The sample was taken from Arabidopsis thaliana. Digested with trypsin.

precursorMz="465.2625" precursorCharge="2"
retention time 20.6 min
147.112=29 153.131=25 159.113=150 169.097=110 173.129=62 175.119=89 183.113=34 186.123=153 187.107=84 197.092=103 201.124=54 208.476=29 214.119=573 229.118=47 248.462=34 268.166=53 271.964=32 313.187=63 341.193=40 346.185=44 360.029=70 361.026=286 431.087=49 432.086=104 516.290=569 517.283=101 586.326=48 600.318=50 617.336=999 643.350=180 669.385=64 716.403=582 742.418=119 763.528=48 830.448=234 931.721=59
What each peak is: 175.119 = y1+ +R | 346.185 = y3+ +NG | 516.290 = y5+ +GL | 617.336 = y6+ +T | 716.403 = y7+ +V | 830.448 = y8+ +N | 214.119 = b2+ +VN | 313.187 = b3+ +V | 197.092 = b2-NH3+ | 186.123 = a2+ | 173.129 = int. VT-CO | 183.113 = int. VT-H2O | 201.124 = int. VT
Possible peptides:
* VNVTGLNGR (high, 99%)
Theoretical neutral mass: 928.5090 Da | Bond coverage: 6 of 8 | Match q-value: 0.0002 | Precursor neutral mass: 928.510 Da | Residues whose order the peaks leave open: G5-L6, N7-G8